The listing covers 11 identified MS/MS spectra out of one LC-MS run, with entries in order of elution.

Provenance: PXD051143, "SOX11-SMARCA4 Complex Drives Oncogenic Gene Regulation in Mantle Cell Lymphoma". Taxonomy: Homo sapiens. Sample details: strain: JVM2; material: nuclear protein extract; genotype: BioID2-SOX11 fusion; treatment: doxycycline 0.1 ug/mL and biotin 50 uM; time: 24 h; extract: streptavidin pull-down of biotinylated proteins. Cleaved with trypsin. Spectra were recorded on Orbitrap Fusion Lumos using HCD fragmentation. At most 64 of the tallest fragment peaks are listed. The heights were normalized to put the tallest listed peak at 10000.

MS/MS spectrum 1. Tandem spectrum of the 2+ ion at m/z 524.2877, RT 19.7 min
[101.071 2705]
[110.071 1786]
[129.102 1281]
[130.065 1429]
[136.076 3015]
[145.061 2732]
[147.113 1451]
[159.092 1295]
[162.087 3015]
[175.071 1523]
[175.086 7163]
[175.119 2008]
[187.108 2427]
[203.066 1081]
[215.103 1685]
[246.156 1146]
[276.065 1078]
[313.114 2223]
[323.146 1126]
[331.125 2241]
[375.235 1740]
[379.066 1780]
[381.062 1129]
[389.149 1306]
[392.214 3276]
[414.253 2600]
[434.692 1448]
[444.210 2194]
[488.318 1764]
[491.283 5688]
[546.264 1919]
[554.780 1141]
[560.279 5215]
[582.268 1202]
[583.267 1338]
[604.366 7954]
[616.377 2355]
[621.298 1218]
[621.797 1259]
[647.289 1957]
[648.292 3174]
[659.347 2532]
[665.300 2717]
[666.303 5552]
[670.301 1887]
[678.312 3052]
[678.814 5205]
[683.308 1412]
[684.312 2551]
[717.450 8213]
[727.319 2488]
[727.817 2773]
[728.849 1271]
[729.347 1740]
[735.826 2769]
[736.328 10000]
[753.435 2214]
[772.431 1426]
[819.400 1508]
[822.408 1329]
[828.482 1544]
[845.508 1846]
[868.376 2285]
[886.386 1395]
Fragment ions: 147.11 y_1 | 392.21 y_4 | 491.28 y_5 | 604.37 y_6 | 717.45 y_7 | 845.51 y_8 | 203.07 b_2 | 331.13 b_3 | 444.21 b_4 | 129.10 y_1-H2O | 828.48 y_8-NH3 | 414.25 y_8-H2O++ | 313.11 b_3-H2O | 175.07 a_2 | 101.07 Imm-Q
Possible sequences:
1) DSQLIVSSAK (confident)
Probable second peptide in the scan: VDNDENEHQLSLR, 3+, precursor 523.58. Ions: 175.12 y_1 | 215.10 b_2 | 375.24 y_3 | 488.32 y_4 | 616.38 y_5 | 753.44 y_6

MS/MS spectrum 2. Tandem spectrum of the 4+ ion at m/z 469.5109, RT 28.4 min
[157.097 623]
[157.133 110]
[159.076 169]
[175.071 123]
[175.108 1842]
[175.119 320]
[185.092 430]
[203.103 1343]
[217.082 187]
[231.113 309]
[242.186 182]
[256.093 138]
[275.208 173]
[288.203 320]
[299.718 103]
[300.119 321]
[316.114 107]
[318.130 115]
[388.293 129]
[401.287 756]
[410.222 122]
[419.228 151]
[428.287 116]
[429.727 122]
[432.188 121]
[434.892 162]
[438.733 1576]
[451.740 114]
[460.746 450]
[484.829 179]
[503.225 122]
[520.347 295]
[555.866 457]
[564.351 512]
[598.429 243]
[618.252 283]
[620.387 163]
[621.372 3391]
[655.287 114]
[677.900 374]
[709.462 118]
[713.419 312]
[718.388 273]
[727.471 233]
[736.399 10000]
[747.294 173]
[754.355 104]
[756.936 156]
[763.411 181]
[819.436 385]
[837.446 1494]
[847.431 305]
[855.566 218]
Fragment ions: 275.21 y_2 | 388.29 y_3 | 598.43 y_5 | 299.72 y_5++ | 727.47 y_6 | 855.57 y_7 | 428.29 y_7++ | 484.83 y_8++ | 520.35 y_9++ | 555.87 y_10++ | 620.39 y_11++ | 677.90 y_12++ | 713.42 y_13++ | 756.94 y_14++ | 709.46 y_6-H2O | 432.19 b_4-H2O | 503.23 b_5-H2O | 618.25 b_6-H2O | 747.29 b_7-H2O
Possible sequences:
1) QFSSADEAALKEPIIKK (fairly confident)
Probable second peptide in the scan: TTDGYLLR, 2+, precursor 469.75. Ions: 175.12 y_1 | 203.10 b_2 | 288.20 y_2 | 318.13 b_3 | 401.29 y_3 | 564.35 y_4 | 621.37 y_5 | 736.40 y_6 | 837.45 y_7

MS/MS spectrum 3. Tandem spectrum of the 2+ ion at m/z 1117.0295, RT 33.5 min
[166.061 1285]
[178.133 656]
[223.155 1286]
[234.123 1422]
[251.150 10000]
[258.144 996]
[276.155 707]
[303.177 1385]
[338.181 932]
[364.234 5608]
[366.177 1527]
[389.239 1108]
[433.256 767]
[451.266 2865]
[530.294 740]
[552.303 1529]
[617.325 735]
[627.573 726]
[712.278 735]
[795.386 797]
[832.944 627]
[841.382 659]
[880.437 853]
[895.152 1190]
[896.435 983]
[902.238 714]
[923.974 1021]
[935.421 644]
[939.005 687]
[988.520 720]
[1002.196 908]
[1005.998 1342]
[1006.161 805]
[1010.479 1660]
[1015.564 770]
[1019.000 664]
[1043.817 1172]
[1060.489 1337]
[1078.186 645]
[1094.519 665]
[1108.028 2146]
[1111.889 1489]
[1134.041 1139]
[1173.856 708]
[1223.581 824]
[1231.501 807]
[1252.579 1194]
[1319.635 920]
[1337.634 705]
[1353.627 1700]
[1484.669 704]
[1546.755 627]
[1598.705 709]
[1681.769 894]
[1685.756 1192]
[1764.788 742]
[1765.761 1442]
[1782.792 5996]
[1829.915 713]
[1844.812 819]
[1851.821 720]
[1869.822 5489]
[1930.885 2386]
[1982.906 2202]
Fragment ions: 276.16 y_2 | 389.24 y_3 | 552.30 y_4 | 795.39 y_6 | 896.44 y_7 | 1010.48 y_8 | 1252.58 y_10 | 1353.63 y_11 | 1484.67 y_12 | 1598.71 y_13 | 1685.76 y_14 | 1782.79 y_15 | 1869.82 y_16 | 935.42 y_16++ | 1982.91 y_17 | 1060.49 y_18++ | 251.15 b_2 | 364.23 b_3 | 451.27 b_4 | 880.44 b_8 | 1223.58 b_11 | 1337.63 b_12 | 1681.77 b_15 | 841.38 b_15++ | 1844.81 b_16 | 258.14 y_2-H2O | 1764.79 y_15-H2O | 1765.76 y_15-NH3 | 1851.82 y_16-H2O | 433.26 b_4-H2O | 223.16 a_2 | 1108.03 prec-H2O++ | 338.18 internal HIS
Possible sequences:
1) LHISPSNMTNQNTNEYLEK (confident)

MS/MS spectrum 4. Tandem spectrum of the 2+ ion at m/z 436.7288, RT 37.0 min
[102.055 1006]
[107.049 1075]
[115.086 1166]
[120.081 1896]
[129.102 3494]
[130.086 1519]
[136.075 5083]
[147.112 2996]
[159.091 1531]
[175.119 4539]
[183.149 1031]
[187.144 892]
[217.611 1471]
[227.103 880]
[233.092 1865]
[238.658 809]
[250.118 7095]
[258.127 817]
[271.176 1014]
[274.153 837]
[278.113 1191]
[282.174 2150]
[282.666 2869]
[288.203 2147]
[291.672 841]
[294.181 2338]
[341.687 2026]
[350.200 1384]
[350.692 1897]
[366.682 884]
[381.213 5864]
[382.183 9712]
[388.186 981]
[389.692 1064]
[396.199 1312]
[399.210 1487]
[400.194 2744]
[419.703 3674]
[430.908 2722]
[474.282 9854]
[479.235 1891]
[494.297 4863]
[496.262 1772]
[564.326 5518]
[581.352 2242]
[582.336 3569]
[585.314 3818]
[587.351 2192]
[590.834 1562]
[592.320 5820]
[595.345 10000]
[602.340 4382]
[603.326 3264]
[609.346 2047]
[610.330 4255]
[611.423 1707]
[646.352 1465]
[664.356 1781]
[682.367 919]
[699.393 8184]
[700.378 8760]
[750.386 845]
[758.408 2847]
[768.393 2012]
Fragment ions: 147.11 y_1 | 294.18 y_2 | 381.21 y_3 | 494.30 y_4 | 595.35 y_5 | 758.41 y_6 | 278.11 b_2 | 129.10 y_1-H2O | 130.09 y_1-NH3 | 250.12 a_2 | 120.08 Imm-F | 136.08 Imm-Y
Possible sequences:
1) NYTLSFK (confident)
Probable second peptide in the scan: GRGQPLPWELR, 3+, precursor 436.91. Ions: 175.12 y_1 | 288.20 y_2 | 399.21 b_4 | 496.26 b_5 | 603.33 y_4 | 609.35 b_6 | 700.38 y_5

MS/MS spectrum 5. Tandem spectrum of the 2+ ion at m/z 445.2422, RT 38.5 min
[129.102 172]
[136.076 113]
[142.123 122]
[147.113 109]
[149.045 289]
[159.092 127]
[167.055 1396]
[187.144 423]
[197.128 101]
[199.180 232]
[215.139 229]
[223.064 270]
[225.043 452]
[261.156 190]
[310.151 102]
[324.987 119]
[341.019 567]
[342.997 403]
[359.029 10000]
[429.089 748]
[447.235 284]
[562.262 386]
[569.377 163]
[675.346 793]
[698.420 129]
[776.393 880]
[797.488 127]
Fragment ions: 147.11 y_1 | 261.16 y_2 | 447.24 y_3 | 562.26 y_4 | 675.35 y_5 | 776.39 y_6 | 215.14 b_2 | 129.10 y_1-H2O | 197.13 b_2-H2O | 187.14 a_2 | 159.09 Imm-W
Possible sequences:
1) ITIDWNK (confident)

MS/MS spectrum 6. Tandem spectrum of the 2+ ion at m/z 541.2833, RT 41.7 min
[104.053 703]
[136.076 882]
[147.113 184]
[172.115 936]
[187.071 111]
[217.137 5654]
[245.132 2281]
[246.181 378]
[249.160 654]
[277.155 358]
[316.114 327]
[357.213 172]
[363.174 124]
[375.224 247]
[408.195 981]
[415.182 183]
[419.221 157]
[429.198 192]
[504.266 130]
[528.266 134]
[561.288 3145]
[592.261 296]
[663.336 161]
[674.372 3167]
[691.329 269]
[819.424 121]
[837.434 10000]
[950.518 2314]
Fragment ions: 147.11 y_1 | 837.43 y_7 | 419.22 y_7++ | 950.52 y_8 | 245.13 b_2 | 819.42 y_7-H2O | 217.14 a_2 | 104.05 Imm-M
Possible sequences:
1) MLVDFLSEK (fairly confident)

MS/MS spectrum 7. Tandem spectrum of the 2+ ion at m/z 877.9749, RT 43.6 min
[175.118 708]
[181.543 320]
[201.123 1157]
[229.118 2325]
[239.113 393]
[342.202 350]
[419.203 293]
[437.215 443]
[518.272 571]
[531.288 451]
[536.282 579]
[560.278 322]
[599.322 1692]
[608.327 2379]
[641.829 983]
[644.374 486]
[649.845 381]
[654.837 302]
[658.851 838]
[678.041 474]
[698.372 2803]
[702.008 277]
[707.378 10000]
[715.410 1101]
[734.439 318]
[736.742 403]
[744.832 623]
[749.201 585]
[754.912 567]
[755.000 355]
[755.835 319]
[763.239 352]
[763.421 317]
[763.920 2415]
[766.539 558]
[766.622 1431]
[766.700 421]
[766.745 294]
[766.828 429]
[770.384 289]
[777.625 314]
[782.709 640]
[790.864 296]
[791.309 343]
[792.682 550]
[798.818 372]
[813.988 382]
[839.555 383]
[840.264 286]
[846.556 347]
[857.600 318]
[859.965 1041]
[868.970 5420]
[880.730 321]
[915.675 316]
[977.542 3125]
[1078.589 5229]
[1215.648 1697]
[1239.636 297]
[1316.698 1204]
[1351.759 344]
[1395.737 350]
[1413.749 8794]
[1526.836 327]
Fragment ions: 175.12 y_1 | 531.29 y_4 | 644.37 y_5 | 715.41 y_6 | 977.54 y_8 | 1078.59 y_9 | 1215.65 y_10 | 608.33 y_10++ | 1316.70 y_11 | 658.85 y_11++ | 1413.75 y_12 | 707.38 y_12++ | 1526.84 y_13 | 763.92 y_13++ | 229.12 b_2 | 342.20 b_3 | 599.32 y_10-H2O++ | 649.85 y_11-H2O++ | 1395.74 y_12-H2O | 754.91 y_13-H2O++ | 201.12 a_2 | 868.97 prec-H2O++ | 239.11 internal TH | 437.22 internal PTHT | 536.28 internal PTHTV
Possible sequences:
1) EVIPTHTVYALNIER (confident)

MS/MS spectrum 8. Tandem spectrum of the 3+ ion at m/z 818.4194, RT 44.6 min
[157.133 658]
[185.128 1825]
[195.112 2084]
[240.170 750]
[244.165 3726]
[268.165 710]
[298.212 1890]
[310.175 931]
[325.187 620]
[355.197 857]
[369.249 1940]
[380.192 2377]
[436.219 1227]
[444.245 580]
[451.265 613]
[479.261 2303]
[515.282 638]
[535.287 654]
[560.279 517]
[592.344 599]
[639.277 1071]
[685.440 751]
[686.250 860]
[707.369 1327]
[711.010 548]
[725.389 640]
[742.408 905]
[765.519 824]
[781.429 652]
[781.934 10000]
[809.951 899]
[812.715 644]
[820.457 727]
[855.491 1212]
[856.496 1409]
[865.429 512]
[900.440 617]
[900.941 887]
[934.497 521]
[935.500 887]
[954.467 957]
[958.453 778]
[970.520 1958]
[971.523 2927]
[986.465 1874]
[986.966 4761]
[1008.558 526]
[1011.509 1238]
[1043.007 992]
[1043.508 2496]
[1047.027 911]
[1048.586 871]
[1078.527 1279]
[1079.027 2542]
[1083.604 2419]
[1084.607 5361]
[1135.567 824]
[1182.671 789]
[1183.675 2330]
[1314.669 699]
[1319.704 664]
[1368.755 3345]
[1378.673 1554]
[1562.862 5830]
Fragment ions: 310.18 y_2 | 1378.67 y_13 | 900.44 y_17++ | 986.47 y_19++ | 1043.01 y_20++ | 1078.53 y_21++ | 185.13 b_2 | 298.21 b_3 | 369.25 b_4 | 1314.67 y_13-CH4SO | 954.47 y_19-CH4SO++ | 157.13 a_2 | 900.94 y_17++ 13C | 1079.03 y_21++ 13C
Possible sequences:
1) LAIALGDAVNHPTPM(ox)AAAANEVYK (fairly confident)

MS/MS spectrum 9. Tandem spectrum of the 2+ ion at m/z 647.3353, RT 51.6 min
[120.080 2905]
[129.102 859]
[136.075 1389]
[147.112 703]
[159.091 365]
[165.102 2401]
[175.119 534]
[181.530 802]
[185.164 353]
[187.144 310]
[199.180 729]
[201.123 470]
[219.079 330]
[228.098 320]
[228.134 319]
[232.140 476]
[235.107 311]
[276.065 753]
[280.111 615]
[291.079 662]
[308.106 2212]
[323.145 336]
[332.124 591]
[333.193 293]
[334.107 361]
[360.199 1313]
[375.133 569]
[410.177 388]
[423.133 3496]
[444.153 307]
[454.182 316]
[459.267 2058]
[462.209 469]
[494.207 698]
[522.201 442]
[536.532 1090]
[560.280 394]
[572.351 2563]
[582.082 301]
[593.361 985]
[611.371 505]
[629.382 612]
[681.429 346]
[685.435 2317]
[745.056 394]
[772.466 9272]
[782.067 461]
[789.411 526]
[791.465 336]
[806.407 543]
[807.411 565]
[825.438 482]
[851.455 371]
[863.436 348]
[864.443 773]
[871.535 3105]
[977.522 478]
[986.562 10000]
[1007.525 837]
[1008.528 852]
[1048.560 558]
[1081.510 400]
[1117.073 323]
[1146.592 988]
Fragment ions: 175.12 y_1 | 232.14 y_2 | 360.20 y_3 | 459.27 y_4 | 572.35 y_5 | 685.44 y_6 | 772.47 y_7 | 871.54 y_8 | 986.56 y_9 | 1146.59 y_10 | 308.11 b_2 | 423.13 b_3 | 522.20 b_4 | 280.11 a_2 | 494.21 a_4 | 201.12 internal SL | 228.13 internal VQ | 276.07 internal C(cam)D | 375.13 internal C(cam)DV | 120.08 Imm-F
Possible sequences:
1) FC(cam)DVSLLVQGR (confident)

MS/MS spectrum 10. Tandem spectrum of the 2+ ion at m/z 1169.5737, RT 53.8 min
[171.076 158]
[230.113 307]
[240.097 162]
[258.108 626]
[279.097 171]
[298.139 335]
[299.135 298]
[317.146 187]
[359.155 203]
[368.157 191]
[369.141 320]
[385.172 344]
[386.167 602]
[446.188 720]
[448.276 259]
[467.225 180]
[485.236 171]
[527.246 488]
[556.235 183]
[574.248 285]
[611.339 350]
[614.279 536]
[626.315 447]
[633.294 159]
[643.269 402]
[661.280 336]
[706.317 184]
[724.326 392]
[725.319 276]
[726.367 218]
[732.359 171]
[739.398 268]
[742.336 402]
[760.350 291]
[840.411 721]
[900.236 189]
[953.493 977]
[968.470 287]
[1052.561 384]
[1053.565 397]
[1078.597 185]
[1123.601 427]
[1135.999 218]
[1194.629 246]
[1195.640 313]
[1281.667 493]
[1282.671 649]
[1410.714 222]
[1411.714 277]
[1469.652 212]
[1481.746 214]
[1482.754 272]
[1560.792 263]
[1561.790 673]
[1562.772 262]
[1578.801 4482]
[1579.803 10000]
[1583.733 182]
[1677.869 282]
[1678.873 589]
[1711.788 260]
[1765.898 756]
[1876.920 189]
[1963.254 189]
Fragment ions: 448.28 y_4 | 611.34 y_5 | 726.37 y_6 | 840.41 y_7 | 953.49 y_8 | 1052.56 y_9 | 1123.60 y_10 | 1194.63 y_11 | 1281.67 y_12 | 1410.71 y_13 | 1481.75 y_14 | 1578.80 y_15 | 1677.87 y_16 | 317.15 b_3 | 446.19 b_4 | 574.25 b_5 | 661.28 b_6 | 760.35 b_7 | 1560.79 y_15-H2O | 171.08 b_2-H2O | 299.14 b_3-H2O | 556.24 b_5-H2O | 643.27 b_6-H2O | 742.34 b_7-H2O | 230.11 internal SAA | 298.14 internal PAE | 359.16 internal TQE | 368.16 internal QEQ-H2O | 385.17 internal PAES | 386.17 internal QEQ | 527.25 internal PAESAA | 1053.57 y_9 13C | 1195.64 y_11 13C | 1282.67 y_12 13C | 1411.71 y_13 13C | 1482.75 y_14 13C
Possible sequences:
1) STQEQSVPAESAAVLNDYSLTK (confident)

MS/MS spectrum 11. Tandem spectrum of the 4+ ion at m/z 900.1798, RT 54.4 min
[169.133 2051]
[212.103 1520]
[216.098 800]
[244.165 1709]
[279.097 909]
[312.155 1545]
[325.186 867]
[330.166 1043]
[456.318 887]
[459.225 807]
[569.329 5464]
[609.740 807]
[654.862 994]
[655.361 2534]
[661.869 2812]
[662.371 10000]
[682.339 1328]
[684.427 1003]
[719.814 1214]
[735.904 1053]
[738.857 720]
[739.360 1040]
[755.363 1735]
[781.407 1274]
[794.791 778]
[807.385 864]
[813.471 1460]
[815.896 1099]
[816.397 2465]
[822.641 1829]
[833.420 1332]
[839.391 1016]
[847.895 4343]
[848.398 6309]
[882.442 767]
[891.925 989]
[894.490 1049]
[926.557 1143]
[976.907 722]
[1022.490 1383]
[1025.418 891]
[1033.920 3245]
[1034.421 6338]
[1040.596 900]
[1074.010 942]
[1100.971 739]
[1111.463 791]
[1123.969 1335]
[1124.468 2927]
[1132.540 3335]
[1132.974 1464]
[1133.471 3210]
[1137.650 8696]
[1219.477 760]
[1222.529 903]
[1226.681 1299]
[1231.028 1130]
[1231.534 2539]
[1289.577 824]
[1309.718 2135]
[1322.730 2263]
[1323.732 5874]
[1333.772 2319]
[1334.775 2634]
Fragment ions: 244.17 y_2 | 456.32 y_4 | 684.43 y_6 | 813.47 y_7 | 926.56 y_8 | 1040.60 y_9 | 1137.65 y_10 | 569.33 y_10++ | 1333.77 y_12 | 216.10 b_2 | 609.74 b_10++ | 1033.92 b_17++ | 1132.97 b_19++ | 1231.03 b_21++ | 1123.97 b_19-H2O++ | 312.16 internal DLT-H2O | 325.19 internal PNI | 330.17 internal DLT | 682.34 internal PNIEEV | 1034.42 b_17++ 13C | 1124.47 b_19-H2O++ 13C | 1133.47 b_19++ 13C | 1231.53 b_21++ 13C | 1334.78 y_12 13C
Possible sequences:
1) SQKEEDEQEDLTKDM(ox)EDPTPVPNIEEVVLPK (fairly confident)